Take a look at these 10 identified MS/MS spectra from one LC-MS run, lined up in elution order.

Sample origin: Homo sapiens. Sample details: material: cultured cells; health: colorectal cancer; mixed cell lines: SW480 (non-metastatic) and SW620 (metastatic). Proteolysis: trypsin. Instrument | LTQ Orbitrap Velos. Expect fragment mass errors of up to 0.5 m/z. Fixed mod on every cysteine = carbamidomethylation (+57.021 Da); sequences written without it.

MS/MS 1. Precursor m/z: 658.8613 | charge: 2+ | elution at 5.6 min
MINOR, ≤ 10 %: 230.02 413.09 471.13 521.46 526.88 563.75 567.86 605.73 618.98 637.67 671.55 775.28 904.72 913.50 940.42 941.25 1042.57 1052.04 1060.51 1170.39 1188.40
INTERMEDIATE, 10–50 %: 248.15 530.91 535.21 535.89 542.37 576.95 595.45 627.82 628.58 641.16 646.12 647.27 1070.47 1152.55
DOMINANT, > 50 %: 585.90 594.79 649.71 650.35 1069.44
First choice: KKREEPTAETK
Probability correct: 99%
Marked peaks:
230.02,y2-H2O
248.15,y2
413.09,b3
530.91,y9²⁺
535.21,b9²⁺
542.37,b4
585.90,b10²⁺ or y10-H2O²⁺
594.79,y10²⁺
646.12,y6
647.27,y6 M+1
649.71,p-H2O²⁺
671.55,b5
775.28,y7
940.42,b8
941.25,b8 M+1
1042.57,y9-H2O
1060.51,y9
1069.44,b9
1070.47,b9 M+1
1152.55,b10-H2O

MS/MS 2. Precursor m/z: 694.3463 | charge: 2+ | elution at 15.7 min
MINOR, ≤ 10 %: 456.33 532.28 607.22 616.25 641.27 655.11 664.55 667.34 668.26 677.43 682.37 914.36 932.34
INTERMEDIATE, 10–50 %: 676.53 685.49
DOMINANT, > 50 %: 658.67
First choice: RIADEDRGNWR
Probability correct: 90%
Marked peaks:
456.33,b4
532.28,y4
616.25,y10²⁺
682.37,b6-H2O
685.49,p-H2O²⁺

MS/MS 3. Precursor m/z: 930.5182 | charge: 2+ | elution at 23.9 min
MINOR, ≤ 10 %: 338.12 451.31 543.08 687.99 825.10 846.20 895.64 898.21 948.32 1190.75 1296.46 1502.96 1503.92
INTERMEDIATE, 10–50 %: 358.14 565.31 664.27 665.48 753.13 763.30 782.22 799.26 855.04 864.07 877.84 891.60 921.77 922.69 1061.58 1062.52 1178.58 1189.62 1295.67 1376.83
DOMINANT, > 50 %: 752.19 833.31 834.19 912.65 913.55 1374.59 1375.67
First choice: GHYKGQQIGKVVQVYR
Probability correct: 99%
Marked peaks:
338.12,y2
358.14,b3
543.08,b5
565.31,y4
664.27,y5
687.99,y12²⁺
752.19,y13²⁺
763.30,y6
782.22,b7-NH3
799.26,b7
833.31,y14²⁺
891.60,y7
912.65,b8
921.77,p-H2O²⁺
948.32,y8
1061.58,y9
1062.52,y9 M+1
1178.58,b11-H2O
1189.62,y10
1190.75,y10 M+1
1295.67,b12
1374.59,y12
1375.67,y12 M+1
1502.96,y13
1503.92,y13 M+1

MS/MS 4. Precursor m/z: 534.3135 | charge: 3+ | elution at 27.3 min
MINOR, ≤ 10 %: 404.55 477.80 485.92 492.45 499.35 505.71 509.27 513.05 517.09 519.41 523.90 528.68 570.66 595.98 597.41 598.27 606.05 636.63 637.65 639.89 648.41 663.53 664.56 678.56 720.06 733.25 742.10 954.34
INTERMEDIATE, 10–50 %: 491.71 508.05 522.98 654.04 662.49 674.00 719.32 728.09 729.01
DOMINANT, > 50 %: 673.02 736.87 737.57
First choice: KKAVQRLEEQLMK
Probability correct: 99%
Marked peaks:
491.71,y12³⁺
519.41,y4
606.05,b10²⁺
648.41,y5
662.49,b11²⁺
673.02,y11²⁺
719.32,b12-H2O²⁺ or b12-NH3²⁺
728.09,b12²⁺ or y12-H2O²⁺
736.87,y12²⁺

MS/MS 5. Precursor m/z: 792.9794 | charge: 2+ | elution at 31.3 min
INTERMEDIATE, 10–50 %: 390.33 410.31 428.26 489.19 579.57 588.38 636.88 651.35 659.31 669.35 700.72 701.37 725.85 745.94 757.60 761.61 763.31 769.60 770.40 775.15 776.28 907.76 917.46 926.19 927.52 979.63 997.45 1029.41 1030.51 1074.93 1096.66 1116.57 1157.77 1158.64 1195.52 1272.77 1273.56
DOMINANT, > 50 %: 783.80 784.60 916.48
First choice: ALKDKIEKAVVSQR
Probability correct: 99%
Marked peaks:
390.33,y3
410.31,b4-H2O
428.26,b4
489.19,y4
579.57,y10²⁺
588.38,y5
636.88,y11²⁺
651.35,b6-H2O
659.31,y6
669.35,b6
757.60,y13²⁺
783.80,p-H2O²⁺
916.48,y8
917.46,y8 M+1
979.63,b9-H2O
997.45,b9
1029.41,y9
1030.51,y9 M+1
1096.66,b10
1157.77,y10
1158.64,y10 M+1
1195.52,b11
1272.77,y11

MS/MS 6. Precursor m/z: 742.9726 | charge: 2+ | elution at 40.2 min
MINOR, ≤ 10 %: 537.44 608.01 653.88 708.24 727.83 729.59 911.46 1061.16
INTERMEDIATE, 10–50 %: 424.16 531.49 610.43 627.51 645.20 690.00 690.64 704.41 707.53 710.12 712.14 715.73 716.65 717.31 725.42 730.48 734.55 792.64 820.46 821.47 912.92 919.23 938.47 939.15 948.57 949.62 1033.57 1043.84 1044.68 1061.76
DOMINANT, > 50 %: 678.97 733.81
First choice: IIIRNPIKIGYGK
Probability correct: 90%
Marked peaks:
424.16,y4
537.44,y5
610.43,b5
707.53,b6
733.81,p-H2O²⁺
820.46,b7
821.47,b7 M+1
948.57,b8
949.62,b8 M+1
1061.76,b9

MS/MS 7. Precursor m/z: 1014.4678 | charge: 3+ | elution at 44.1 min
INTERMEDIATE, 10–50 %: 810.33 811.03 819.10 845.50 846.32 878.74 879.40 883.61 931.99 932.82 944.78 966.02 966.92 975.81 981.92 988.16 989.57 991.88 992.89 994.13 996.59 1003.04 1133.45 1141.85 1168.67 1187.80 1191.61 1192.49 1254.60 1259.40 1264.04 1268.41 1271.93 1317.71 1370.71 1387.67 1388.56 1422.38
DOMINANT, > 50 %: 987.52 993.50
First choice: M[Oxidation]TNHCVFSANEDHETIRNYAQVFNK
Probability correct: 90%
Marked peaks:
810.33,y13²⁺
878.74,b22³⁺
989.57,y16²⁺
993.50,b8
1141.85,y19²⁺
1168.67,b19²⁺
1191.61,y20²⁺
1268.41,b21²⁺
1271.93,y21²⁺
1317.71,b22²⁺
1422.38,b12

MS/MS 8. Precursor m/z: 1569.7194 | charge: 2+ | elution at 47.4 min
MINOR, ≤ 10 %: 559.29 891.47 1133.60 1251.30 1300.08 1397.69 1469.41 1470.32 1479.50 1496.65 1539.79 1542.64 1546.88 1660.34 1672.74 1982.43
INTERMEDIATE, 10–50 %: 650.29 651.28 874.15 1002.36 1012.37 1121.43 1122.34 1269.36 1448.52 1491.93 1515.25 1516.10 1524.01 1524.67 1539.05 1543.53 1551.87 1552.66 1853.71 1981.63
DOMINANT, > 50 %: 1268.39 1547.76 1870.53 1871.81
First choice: TVYCNVHKHEPLVLFCESCDTLTCR
Probability correct: 90%
Marked peaks:
650.29,y5
651.28,y5 M+1
874.15,b7
1002.36,b8
1012.37,y8
1121.43,b9-H2O
1251.30,b10-NH3 or y20²⁺
1268.39,b10
1269.36,b10 M+1
1448.52,y11
1469.41,y23²⁺
1543.53,y12-H2O
1660.34,y13
1672.74,b14-H2O
1853.71,y15-NH3
1870.53,y15
1981.63,y16-H2O
1982.43,y16-H2O M+1

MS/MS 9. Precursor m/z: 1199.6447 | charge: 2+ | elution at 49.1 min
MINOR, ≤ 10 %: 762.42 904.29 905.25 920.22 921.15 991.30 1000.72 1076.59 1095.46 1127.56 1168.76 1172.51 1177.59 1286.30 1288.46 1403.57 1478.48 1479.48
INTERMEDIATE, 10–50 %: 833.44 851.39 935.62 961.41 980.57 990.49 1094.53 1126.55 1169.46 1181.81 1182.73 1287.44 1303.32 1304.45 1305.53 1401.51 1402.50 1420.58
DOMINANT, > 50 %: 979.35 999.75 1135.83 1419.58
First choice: ALTDYRAELRDDPIISTHLAK
Probability correct: 90%
Marked peaks:
920.22,b8
961.41,y9-H2O
979.35,y9
990.49,y17-H2O²⁺
999.75,y17²⁺
1076.59,y10-H2O
1094.53,y10
1095.46,y10 M+1
1126.55,b20²⁺
1172.51,b10-NH3
1287.44,b11-NH3
1288.46,b11-NH3 M+1
1304.45,b11
1305.53,b11 M+1
1401.51,b12-H2O
1402.50,b12-NH3
1403.57,b12-NH3 M+1
1419.58,b12
1420.58,b12 M+1
1478.48,y13
1479.48,y13 M+1

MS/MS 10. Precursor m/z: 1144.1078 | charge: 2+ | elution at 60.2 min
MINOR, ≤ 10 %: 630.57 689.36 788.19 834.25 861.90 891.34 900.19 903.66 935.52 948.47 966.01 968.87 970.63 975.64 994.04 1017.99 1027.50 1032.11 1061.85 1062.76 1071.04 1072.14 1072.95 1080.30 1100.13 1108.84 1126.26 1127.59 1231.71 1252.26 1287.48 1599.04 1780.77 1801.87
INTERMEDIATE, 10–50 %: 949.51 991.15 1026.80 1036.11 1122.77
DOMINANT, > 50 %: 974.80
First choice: SHDPEEAIRHDVIVSIVTAAK
Probability correct: 99%
Marked peaks:
689.36,y7
834.25,b15-H2O²⁺
949.51,b17²⁺
974.80,y18²⁺
991.15,b18-H2O²⁺
1026.80,b19-H2O²⁺
1032.11,y19²⁺
1071.04,b20²⁺
1287.48,b11
1780.77,b16-H2O